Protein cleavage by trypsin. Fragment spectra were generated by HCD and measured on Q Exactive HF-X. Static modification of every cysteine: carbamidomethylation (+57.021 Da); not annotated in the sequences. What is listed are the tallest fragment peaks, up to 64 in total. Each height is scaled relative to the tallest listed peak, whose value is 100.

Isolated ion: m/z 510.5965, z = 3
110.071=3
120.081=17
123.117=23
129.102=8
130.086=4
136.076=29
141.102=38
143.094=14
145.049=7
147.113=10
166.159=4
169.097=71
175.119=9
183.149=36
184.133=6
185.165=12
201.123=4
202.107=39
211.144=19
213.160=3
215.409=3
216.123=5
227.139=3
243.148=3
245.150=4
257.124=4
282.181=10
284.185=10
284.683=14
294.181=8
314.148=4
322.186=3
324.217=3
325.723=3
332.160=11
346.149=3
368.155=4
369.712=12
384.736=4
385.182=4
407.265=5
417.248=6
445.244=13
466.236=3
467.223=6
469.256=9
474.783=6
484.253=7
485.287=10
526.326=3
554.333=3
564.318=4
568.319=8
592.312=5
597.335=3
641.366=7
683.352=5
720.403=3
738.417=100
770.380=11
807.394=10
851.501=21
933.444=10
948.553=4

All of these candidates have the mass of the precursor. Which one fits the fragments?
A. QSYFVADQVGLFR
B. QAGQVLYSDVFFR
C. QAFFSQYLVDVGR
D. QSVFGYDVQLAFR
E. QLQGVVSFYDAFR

B, QAGQVLYSDVFFR. Count of matched b and y ions: 2 for A, 12 for B, 2 for C, 2 for D and 2 for E.

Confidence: 99%
Fragment matches:
ion	m/z
immonium F	120.081
immonium Y	136.076
y1	175.119
b3	257.124
y2	322.186
b4-NH3	368.155
b4	385.182
b5-H2O	466.236
y7++	467.223
y3	469.256
b5	484.253
y4	568.319
b6	597.335
y5	683.352
y6	770.380
y7	933.444
Apparently also in the isolation window: APLPSFLFK [z=2] - y1 147.113, b2 169.097, b3 282.181, y2 294.181, y3 407.265, y4 554.333, y5 641.366, y6 738.417, y7 851.501, y8 948.553